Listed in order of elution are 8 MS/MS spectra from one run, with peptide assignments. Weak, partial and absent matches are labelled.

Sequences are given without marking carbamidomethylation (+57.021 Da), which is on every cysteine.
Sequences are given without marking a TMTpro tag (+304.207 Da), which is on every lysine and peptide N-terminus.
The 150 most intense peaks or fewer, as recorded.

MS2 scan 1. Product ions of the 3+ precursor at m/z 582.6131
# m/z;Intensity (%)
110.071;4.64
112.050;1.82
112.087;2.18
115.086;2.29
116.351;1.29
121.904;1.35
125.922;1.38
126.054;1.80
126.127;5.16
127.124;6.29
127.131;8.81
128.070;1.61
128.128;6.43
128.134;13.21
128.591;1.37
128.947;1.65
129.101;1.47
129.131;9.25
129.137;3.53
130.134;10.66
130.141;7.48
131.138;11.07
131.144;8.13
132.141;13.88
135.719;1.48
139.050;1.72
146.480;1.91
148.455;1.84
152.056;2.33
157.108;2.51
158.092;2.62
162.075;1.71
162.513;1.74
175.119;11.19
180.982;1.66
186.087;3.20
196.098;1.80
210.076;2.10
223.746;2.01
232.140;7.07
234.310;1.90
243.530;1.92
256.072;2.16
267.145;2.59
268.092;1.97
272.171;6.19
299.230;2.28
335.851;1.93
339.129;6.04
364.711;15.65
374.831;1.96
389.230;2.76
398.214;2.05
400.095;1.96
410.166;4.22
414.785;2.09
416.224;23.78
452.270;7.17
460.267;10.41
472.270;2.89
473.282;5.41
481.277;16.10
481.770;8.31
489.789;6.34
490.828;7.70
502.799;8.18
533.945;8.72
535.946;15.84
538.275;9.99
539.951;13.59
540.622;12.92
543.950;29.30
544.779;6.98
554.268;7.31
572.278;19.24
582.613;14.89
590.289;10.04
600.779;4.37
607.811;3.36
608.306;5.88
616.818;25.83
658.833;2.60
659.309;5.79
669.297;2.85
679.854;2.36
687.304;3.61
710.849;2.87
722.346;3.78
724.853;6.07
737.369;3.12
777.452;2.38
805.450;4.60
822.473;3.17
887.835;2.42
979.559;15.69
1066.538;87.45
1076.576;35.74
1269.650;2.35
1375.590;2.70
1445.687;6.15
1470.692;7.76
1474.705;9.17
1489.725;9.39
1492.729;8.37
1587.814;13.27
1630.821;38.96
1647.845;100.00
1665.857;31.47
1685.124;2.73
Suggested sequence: RQSERDSS[Phospho]PSGR (highly likely)
Molecular formula: C59[13C]7H114N23[15N]2O28P
Source protein: Putative RNA-binding protein 15B (Rbm15b, Q6PHZ5)
Precursor neutral mass: 1744.817 Da
Matched peaks: 175.119: y1+, 232.140: y2+, 416.224: y4+, 805.450: b4+, 481.277: b5++, 1076.576: b6+, 157.108: y1-H2O+, 158.092: y1-NH3+, 398.214: y4-H2O+, 572.278: y6-H3PO4+, 687.304: y7-H3PO4+, 472.270: b5-H2O++, 616.818: b8-H3PO4++, 737.369: b11-H3PO4++, 777.452: a4+, 582.613: precursor+++, 112.087: R-NH3 immonium, 126.127: tag reporter, 127.124: tag reporter, 127.131: tag reporter, 128.128: tag reporter, 128.134: tag reporter, 129.131: tag reporter, 129.137: tag reporter, 130.134: tag reporter, 130.141: tag reporter, 131.138: tag reporter, 131.144: tag reporter, 132.141: tag reporter

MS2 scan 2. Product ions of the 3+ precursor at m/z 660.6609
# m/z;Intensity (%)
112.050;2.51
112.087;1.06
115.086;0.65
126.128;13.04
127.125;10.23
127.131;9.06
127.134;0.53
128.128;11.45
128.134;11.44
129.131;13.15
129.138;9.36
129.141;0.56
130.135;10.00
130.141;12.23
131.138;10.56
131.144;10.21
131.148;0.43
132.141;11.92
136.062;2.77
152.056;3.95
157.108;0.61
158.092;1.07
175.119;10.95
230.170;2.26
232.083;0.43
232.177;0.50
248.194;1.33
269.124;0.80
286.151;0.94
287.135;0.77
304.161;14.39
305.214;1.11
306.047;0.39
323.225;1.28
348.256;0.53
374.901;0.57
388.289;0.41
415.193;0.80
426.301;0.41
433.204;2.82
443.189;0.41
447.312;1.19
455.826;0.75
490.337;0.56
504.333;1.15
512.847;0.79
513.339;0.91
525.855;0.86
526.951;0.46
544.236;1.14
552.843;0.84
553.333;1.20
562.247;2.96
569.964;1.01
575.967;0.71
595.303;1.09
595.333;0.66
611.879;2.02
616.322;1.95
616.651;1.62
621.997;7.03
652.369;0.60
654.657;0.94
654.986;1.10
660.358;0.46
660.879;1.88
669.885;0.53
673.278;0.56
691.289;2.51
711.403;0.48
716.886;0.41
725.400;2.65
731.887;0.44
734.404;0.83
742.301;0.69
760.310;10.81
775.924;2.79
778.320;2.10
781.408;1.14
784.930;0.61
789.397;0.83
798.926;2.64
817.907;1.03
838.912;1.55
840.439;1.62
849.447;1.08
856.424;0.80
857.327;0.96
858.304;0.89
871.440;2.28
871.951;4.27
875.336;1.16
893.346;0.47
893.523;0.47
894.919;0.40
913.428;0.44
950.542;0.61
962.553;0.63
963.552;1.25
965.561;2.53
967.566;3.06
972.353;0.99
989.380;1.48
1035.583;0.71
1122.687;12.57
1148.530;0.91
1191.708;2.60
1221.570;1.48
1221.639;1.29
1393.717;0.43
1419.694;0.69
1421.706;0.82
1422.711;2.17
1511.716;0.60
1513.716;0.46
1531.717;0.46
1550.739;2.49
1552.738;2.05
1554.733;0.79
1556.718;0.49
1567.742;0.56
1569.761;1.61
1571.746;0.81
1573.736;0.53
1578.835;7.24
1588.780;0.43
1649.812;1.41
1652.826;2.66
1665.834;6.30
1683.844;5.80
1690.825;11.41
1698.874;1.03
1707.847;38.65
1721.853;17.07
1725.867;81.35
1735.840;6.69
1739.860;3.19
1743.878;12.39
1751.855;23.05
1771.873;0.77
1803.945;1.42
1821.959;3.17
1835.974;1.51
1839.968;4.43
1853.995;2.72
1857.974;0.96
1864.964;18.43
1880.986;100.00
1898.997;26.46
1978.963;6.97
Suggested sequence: KRNDS[Phospho]EEEER (almost certain)
Molecular formula: C65[13C]14H133N20[15N]4O32P
Source protein: PAX3- and PAX7-binding protein 1 (Paxbp1, P58501)
Precursor neutral mass: 1978.961 Da
Matched peaks: 175.119: y1+, 304.161: y2+, 433.204: y3+, 562.247: y4+, 691.289: y5+, 447.312: b2++, 504.333: b3++, 1122.687: b4+, 838.912: b8++, 157.108: y1-H2O+, 158.092: y1-NH3+, 286.151: y2-H2O+, 287.135: y2-NH3+, 415.193: y3-H2O+, 544.236: y4-H2O+, 673.278: y5-H2O+, 760.310: y6-H3PO4+, 875.336: y7-H3PO4+, 989.380: y8-H3PO4+, 552.843: b4-H2O++, 553.333: b4-NH3++, 1191.708: b5-H3PO4+, 725.400: b7-H3PO4++, 1578.835: b8-H3PO4+, 894.919: b9-NH3++, 654.657: precursor-H2O+++, 112.087: R-NH3 immonium, 305.214: whole tag, 126.128: tag reporter, 127.125: tag reporter, 127.131: tag reporter, 127.134: tag reporter, 128.128: tag reporter, 128.134: tag reporter, 129.131: tag reporter, 129.138: tag reporter, 129.141: tag reporter, 130.135: tag reporter, 130.141: tag reporter, 131.138: tag reporter, 131.144: tag reporter, 131.148: tag reporter, 132.141: tag reporter, 654.986: precursor-H2O+++ M+1

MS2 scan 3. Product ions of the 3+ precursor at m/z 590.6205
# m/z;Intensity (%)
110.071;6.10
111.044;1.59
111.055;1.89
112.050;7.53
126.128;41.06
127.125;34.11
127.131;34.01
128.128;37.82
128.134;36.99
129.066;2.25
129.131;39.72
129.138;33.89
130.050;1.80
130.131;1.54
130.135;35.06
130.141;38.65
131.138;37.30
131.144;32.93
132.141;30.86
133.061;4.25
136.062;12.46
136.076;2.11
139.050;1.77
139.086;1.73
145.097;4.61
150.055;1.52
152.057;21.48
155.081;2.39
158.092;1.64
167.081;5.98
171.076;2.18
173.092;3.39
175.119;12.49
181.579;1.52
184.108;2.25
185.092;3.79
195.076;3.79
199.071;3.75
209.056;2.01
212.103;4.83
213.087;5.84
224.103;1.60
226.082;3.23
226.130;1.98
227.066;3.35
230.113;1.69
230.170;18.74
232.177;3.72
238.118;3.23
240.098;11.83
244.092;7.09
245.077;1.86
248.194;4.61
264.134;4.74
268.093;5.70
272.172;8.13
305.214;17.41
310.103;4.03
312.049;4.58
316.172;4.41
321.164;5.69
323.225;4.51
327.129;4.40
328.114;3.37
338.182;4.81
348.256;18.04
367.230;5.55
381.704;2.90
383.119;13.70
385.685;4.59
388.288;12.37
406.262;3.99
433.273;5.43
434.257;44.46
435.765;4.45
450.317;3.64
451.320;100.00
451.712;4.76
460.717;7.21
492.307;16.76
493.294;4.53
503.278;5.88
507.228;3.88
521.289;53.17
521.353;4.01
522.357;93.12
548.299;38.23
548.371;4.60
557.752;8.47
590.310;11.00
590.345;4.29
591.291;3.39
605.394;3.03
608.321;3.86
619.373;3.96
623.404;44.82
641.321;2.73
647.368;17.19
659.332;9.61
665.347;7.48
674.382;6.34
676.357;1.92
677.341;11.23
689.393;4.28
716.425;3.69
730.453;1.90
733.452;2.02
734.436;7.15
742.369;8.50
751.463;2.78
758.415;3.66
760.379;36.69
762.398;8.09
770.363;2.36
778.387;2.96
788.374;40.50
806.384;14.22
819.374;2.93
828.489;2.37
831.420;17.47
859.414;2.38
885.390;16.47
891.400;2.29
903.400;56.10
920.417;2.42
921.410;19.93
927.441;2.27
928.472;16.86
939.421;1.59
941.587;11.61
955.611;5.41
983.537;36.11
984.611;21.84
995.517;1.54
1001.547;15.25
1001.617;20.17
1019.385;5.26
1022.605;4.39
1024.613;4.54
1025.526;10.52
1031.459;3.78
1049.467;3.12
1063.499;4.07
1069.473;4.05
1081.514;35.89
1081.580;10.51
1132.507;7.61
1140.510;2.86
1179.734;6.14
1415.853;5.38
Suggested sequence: ESSS[Phospho]EDQTAK (highly likely)
Molecular formula: C57[13C]14H119N14[15N]4O31P
Source protein: Protein PRRC2C (Prrc2c, Q3TLH4)
Precursor neutral mass: 1768.840 Da
Matched peaks: 451.320: y1+, 522.357: y2+, 623.404: y3+, 751.463: y4+, 434.257: b1+, 521.289: b2+, 608.321: b3+, 1019.385: b6+, 605.394: y3-H2O+, 733.452: y4-H2O+, 734.436: y4-NH3+, 367.230: y4-H2O++, 503.278: b2-H2O+, 677.341: b4-H3PO4+, 806.384: b5-H3PO4+, 921.410: b6-H3PO4+, 1049.467: b7-H3PO4+, 406.262: a1+, 493.294: a2+, 305.214: whole tag, 126.128: tag reporter, 127.125: tag reporter, 127.131: tag reporter, 128.128: tag reporter, 128.134: tag reporter, 129.131: tag reporter, 129.138: tag reporter, 130.131: tag reporter, 130.135: tag reporter, 130.141: tag reporter, 131.138: tag reporter, 131.144: tag reporter, 132.141: tag reporter

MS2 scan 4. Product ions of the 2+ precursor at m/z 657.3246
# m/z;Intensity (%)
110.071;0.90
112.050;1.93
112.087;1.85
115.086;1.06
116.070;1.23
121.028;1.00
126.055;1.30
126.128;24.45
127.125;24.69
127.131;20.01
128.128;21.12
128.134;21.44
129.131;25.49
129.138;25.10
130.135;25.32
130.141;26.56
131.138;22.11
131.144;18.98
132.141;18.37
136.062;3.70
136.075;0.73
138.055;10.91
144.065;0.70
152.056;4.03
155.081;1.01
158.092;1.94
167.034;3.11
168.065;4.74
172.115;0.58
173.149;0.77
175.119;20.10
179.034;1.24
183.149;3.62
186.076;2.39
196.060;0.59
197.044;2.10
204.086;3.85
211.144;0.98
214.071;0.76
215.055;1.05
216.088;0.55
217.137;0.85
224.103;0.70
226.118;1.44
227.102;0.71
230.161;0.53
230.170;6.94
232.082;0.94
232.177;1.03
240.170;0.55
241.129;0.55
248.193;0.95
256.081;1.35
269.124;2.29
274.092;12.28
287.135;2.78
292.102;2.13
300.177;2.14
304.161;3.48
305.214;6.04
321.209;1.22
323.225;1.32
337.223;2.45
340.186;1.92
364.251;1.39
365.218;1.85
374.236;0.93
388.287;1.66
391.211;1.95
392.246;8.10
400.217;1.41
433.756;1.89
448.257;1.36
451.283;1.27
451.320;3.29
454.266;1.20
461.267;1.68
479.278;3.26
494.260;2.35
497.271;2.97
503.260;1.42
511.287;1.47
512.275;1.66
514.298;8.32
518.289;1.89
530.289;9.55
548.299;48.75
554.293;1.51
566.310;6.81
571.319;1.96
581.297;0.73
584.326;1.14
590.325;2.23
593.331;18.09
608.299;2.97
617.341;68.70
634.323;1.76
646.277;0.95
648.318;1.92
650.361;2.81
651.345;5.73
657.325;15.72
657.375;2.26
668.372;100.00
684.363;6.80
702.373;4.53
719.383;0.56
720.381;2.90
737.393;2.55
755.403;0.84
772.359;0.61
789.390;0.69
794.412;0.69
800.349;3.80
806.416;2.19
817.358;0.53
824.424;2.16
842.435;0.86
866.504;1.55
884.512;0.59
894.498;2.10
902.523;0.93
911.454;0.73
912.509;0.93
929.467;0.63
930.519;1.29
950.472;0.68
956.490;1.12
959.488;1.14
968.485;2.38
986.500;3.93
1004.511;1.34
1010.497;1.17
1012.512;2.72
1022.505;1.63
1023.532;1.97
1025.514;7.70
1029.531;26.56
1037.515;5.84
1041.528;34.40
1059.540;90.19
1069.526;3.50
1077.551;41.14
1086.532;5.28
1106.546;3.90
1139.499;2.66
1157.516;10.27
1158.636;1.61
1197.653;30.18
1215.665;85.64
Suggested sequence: SSS[Phospho]PGPIER (almost certain)
Molecular formula: C46[13C]7H90N13[15N]2O21P
Source protein: Predicted gene 7694 (Gm7694, J3QNH8)
Precursor neutral mass: 1312.635 Da
Matched peaks: 175.119: y1+, 304.161: y2+, 514.298: y4+, 571.319: y5+, 668.372: y6+, 392.246: b1+, 479.278: b2+, 646.277: b3+, 800.349: b5+, 158.092: y1-NH3+, 287.135: y2-NH3+, 400.217: y3-NH3+, 497.271: y4-NH3+, 554.293: y5-NH3+, 650.361: y6-H2O+, 651.345: y6-NH3+, 737.393: y7-H3PO4+, 817.358: y7-H2O+, 824.424: y8-H3PO4+, 461.267: b2-H2O+, 548.299: b3-H3PO4+, 702.373: b5-H3PO4+, 912.509: b7-H3PO4+, 364.251: a1+, 451.283: a2+, 772.359: a5+, 648.318: precursor-H2O++, 657.325: precursor++, 340.186: internal PIE, 365.218: internal PGPI, 494.260: internal PGPIE, 112.087: R-NH3 immonium, 305.214: whole tag, 126.128: tag reporter, 127.125: tag reporter, 127.131: tag reporter, 128.128: tag reporter, 128.134: tag reporter, 129.131: tag reporter, 129.138: tag reporter, 130.135: tag reporter, 130.141: tag reporter, 131.138: tag reporter, 131.144: tag reporter, 132.141: tag reporter

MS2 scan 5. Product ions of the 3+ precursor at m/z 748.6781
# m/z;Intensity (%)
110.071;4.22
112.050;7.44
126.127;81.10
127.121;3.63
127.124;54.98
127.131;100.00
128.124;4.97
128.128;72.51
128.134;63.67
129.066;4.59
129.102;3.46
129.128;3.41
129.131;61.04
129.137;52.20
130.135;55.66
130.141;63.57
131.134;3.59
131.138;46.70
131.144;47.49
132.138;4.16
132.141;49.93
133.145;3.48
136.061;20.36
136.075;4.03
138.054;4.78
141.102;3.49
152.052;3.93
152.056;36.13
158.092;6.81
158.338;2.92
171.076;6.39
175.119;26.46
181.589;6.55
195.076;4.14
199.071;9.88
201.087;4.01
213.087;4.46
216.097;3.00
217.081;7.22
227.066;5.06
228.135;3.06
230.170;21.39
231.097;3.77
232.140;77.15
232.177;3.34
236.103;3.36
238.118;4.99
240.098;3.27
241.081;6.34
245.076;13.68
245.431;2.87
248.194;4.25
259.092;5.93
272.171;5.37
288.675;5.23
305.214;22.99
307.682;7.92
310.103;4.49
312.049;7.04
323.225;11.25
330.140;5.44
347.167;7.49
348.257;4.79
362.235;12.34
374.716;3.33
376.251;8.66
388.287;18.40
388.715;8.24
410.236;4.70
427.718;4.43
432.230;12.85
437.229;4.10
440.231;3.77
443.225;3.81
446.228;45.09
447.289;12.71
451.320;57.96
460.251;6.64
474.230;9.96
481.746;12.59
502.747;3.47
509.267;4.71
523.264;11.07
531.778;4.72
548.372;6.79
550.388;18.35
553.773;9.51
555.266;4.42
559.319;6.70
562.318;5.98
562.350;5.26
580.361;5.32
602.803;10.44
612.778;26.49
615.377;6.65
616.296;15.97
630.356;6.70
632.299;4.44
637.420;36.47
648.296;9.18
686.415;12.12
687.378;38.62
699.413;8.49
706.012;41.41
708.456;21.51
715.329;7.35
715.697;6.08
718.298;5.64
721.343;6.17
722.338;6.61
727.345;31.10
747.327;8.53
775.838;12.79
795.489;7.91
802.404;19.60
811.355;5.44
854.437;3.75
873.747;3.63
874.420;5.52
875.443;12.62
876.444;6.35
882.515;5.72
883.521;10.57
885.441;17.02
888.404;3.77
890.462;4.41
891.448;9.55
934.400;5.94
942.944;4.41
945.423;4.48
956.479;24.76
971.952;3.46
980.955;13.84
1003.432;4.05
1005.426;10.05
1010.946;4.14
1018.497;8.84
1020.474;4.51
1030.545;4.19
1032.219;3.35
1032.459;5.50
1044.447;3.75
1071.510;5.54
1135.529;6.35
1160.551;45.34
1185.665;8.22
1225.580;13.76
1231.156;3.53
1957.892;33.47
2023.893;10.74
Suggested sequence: RDAEDAM[Oxidation]DAM[Oxidation]DGAVLDGR (almost certain)
Molecular formula: C82[13C]7H147N25[15N]2O36S2
Source protein: Serine/arginine-rich splicing factor 2 (Srsf2, Q62093)
Precursor neutral mass: 2243.012 Da
Matched peaks: 175.119: y1+, 232.140: y2+, 347.167: y3+, 460.251: y4+, 559.319: y5+, 630.356: y6+, 687.378: y7+, 802.404: y8+, 1020.474: y10+, 288.675: b2++, 388.715: b4++, 891.448: b5+, 446.228: b5++, 481.746: b6++, 555.266: b7++, 612.778: b8++, 648.296: b9++, 158.092: y1-NH3+, 330.140: y3-NH3+, 443.225: y4-NH3+, 885.441: y9-CH4SO+, 956.479: y10-CH4SO+, 1071.510: y11-CH4SO+, 874.420: b5-NH3+, 1160.551: b8-CH4SO+, 727.345: precursor-CH4SO+++, 228.135: internal GAV, 305.214: whole tag, 126.127: tag reporter, 127.121: tag reporter, 127.124: tag reporter, 127.131: tag reporter, 128.124: tag reporter, 128.128: tag reporter, 128.134: tag reporter, 129.128: tag reporter, 129.131: tag reporter, 129.137: tag reporter, 130.135: tag reporter, 130.141: tag reporter, 131.134: tag reporter, 131.138: tag reporter, 131.144: tag reporter, 132.138: tag reporter, 132.141: tag reporter, 133.145: tag reporter

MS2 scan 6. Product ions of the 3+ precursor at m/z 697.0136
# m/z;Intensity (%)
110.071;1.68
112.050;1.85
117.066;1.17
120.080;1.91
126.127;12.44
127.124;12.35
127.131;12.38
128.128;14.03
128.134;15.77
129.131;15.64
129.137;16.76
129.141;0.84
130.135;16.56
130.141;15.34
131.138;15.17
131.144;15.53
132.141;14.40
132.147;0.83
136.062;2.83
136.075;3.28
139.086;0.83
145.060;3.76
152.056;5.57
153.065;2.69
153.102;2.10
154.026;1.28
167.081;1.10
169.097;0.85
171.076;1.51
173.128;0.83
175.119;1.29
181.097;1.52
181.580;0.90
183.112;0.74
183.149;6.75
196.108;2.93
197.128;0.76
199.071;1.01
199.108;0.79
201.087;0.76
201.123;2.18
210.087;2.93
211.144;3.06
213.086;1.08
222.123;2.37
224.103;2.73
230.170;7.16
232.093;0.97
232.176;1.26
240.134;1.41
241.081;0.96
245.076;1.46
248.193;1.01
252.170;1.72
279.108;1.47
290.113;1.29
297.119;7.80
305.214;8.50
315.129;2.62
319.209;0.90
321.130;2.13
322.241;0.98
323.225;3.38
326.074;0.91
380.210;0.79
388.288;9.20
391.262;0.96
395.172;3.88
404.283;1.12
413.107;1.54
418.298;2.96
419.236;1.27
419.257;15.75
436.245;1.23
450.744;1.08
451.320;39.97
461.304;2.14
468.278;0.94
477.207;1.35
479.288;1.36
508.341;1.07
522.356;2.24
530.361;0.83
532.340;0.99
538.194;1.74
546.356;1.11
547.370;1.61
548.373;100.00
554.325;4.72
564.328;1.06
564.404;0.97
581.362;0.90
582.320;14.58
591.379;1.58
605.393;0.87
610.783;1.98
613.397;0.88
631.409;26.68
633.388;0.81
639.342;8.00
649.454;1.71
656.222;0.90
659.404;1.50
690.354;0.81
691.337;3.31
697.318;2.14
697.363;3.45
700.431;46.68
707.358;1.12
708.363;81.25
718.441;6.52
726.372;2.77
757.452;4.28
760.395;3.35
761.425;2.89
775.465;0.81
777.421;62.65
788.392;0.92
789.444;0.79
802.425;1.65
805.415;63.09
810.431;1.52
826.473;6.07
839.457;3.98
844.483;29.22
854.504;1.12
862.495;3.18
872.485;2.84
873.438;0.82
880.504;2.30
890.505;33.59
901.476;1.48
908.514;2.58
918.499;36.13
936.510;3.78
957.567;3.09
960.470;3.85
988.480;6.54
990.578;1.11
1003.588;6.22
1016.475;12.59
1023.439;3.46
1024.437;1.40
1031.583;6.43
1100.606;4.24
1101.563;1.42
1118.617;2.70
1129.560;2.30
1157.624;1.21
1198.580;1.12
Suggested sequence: NYGS[Phospho]PLISGST[Phospho]PK (highly likely); NYGS[Phospho]PLISGS[Phospho]TPK (less likely)
Molecular formula: C74[13C]14H145N17[15N]4O32P2
Source protein: Mediator of RNA polymerase II transcription subunit 1 (Med1, Q925J9)
Precursor neutral mass: 2088.019 Da
Matched peaks (first sequence): 451.320: y1+, 548.373: y2+, 873.438: y5+, 960.470: y6+, 419.257: b1+, 582.320: b2+, 639.342: b3+, 1016.475: b6+, 1129.560: b7+, 530.361: y2-H2O+, 631.409: y3-H3PO4+, 718.441: y4-H3PO4+, 775.465: y5-H3PO4+, 862.495: y6-H3PO4+, 708.363: b4-H3PO4+, 805.415: b5-H3PO4+, 918.499: b6-H3PO4+, 1031.583: b7-H3PO4+, 1118.617: b8-H3PO4+, 1198.580: b8-H2O+, 391.262: a1+, 554.325: a2+, 988.480: a6+, 1101.563: a7+, 691.337: precursor-NH3+++, 117.066: internal SG-CO, 145.060: internal SG, 173.128: internal IS-CO, 183.112: internal IS-H2O, 183.149: internal PL-CO, 201.123: internal IS, 211.144: internal PL, 232.093: internal SGS, 326.074: internal GST[Phospho], 413.107: internal SGST[Phospho], 468.278: internal PLISG, 136.075: Y immonium, 305.214: whole tag, 126.127: tag reporter, 127.124: tag reporter, 127.131: tag reporter, 128.128: tag reporter, 128.134: tag reporter, 129.131: tag reporter, 129.137: tag reporter, 129.141: tag reporter, 130.135: tag reporter, 130.141: tag reporter, 131.138: tag reporter, 131.144: tag reporter, 132.141: tag reporter, 132.147: tag reporter

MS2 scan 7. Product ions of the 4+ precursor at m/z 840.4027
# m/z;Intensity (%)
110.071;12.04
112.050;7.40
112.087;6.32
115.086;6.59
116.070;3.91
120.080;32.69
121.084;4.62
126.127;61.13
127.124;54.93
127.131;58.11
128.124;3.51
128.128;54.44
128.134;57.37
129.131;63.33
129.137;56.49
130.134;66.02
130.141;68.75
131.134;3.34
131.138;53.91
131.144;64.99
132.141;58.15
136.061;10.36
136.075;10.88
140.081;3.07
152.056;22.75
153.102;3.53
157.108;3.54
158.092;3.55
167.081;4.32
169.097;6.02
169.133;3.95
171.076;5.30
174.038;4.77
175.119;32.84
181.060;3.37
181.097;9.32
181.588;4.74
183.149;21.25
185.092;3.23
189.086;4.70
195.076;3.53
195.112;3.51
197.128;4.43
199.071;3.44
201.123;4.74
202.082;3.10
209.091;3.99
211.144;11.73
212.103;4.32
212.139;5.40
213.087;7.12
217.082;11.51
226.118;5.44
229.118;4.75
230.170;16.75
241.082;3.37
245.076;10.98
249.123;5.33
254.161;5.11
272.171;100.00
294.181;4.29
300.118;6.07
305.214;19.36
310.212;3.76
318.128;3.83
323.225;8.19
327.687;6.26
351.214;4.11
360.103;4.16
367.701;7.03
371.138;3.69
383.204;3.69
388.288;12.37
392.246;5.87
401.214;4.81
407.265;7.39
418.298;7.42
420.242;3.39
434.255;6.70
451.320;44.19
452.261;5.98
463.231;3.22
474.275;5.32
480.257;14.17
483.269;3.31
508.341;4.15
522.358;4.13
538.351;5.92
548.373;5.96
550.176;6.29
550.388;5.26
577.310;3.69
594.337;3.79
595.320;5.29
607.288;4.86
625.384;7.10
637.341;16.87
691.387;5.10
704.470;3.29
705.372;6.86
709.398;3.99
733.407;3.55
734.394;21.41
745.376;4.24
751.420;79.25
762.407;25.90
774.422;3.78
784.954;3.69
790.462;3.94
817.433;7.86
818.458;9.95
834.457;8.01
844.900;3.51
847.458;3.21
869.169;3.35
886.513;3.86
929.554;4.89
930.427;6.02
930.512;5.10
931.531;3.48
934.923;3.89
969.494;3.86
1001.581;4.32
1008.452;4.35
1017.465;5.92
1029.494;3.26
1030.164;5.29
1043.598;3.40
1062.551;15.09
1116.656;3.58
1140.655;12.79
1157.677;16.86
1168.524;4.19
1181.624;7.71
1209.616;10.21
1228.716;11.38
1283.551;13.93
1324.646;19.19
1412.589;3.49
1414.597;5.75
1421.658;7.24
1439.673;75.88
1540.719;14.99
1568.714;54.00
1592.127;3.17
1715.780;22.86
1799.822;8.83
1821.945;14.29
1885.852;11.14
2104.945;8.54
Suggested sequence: GREDVSNFDDEFTSEAPILT[Phospho]PPREPR (almost certain)
Molecular formula: C136[13C]7H222N37[15N]2O52P
Source protein: Serine/threonine-protein kinase N2 (Pkn2, Q8BWW9)
Precursor neutral mass: 3357.582 Da
Matched peaks: 175.119: y1+, 272.171: y2+, 401.214: y3+, 327.687: y5++, 751.420: y6+, 762.407: b4+, 1062.551: b7+, 1209.616: b8+, 1324.646: b9+, 1439.673: b10+, 1568.714: b11+, 1715.780: b12+, 157.108: y1-H2O+, 158.092: y1-NH3+, 254.161: y2-H2O+, 383.204: y3-H2O+, 637.341: y5-NH3+, 733.407: y6-H2O+, 734.394: y6-NH3+, 367.701: y6-NH3++, 834.457: y7-H3PO4+, 474.275: y8-H3PO4++, 1157.677: y10-H3PO4+, 1228.716: y11-H3PO4+, 1821.945: y16-H3PO4+, 745.376: b4-NH3+, 1421.658: b10-H2O+, 1885.852: b14-H2O+, 1181.624: a8+, 1540.719: a11+, 169.097: internal AP, 171.076: internal TS-H2O, 183.149: internal PI-CO, 189.086: internal TS, 195.112: internal PP, 199.071: internal SE-H2O, 202.082: internal SN, 211.144: internal PI, 217.082: internal SE, 245.076: internal ED, 249.123: internal FT, 300.118: internal TSE-H2O, 318.128: internal TSE, 351.214: internal PPR, 360.103: internal DDE, 480.257: internal PPRE, 577.310: internal PPREP, 112.087: R-NH3 immonium, 120.080: F immonium, 305.214: whole tag, 126.127: tag reporter, 127.124: tag reporter, 127.131: tag reporter, 128.124: tag reporter, 128.128: tag reporter, 128.134: tag reporter, 129.131: tag reporter, 129.137: tag reporter, 130.134: tag reporter, 130.141: tag reporter, 131.134: tag reporter, 131.138: tag reporter, 131.144: tag reporter, 132.141: tag reporter, 121.084: F immonium M+1

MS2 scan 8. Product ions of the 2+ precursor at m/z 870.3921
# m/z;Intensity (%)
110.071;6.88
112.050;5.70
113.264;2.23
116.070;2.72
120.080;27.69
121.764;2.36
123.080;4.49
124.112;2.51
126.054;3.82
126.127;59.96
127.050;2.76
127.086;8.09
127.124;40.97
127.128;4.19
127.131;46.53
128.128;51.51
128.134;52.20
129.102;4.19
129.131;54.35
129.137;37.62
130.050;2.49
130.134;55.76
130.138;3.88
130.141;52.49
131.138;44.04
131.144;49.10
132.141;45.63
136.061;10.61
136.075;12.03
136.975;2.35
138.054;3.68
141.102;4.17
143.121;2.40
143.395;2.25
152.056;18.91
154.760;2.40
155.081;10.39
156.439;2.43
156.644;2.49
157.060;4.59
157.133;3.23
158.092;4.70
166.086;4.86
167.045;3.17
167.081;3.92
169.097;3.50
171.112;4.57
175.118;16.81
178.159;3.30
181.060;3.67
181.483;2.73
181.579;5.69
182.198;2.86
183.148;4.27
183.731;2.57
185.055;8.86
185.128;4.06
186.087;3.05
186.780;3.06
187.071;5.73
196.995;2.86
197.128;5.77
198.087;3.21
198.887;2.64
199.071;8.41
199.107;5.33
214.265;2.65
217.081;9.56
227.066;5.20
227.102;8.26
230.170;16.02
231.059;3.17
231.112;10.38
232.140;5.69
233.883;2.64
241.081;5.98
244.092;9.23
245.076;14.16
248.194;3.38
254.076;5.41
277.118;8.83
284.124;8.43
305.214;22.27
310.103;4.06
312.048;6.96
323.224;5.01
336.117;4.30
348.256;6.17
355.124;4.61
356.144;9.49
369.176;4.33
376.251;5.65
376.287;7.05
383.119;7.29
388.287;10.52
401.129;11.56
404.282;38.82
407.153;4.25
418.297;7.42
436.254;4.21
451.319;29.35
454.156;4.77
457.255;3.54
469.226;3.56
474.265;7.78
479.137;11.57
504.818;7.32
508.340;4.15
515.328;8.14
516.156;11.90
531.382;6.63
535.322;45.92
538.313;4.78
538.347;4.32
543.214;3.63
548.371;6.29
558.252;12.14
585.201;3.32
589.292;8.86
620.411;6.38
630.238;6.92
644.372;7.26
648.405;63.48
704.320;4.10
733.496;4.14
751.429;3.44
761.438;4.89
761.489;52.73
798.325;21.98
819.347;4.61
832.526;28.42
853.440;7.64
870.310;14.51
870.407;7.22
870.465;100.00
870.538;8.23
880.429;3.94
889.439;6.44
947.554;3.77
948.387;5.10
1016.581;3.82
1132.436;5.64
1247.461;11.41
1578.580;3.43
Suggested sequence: VMLLADS[Phospho]SEDEF (more likely than not); VMLLADSS[Phospho]EDEF (less likely)
Source protein: Armadillo-like helical domain-containing protein 4 (Armh4, Q8BT18)
Precursor neutral mass: 1738.770 Da
Matched peaks (first sequence): 166.086: y1+, 404.282: b1+, 535.322: b2+, 648.405: b3+, 761.489: b4+, 832.526: b5+, 947.554: b6+, 277.118: y2-H2O+, 1016.581: b7-H3PO4+, 376.287: a1+, 620.411: a3+, 733.496: a4+, 120.080: F immonium, 305.214: whole tag, 126.127: tag reporter, 127.124: tag reporter, 127.128: tag reporter, 127.131: tag reporter, 128.128: tag reporter, 128.134: tag reporter, 129.131: tag reporter, 129.137: tag reporter, 130.134: tag reporter, 130.138: tag reporter, 130.141: tag reporter, 131.138: tag reporter, 131.144: tag reporter, 132.141: tag reporter

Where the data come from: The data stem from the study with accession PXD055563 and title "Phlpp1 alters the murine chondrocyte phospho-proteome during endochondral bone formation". Organism(s): Mus musculus. Conditions of this sample: material: chondrocytes; extract: phosphopeptide enriched (Fe-NTA); fraction: 07. The sample was digested using trypsin. The data come from Orbitrap Fusion Lumos.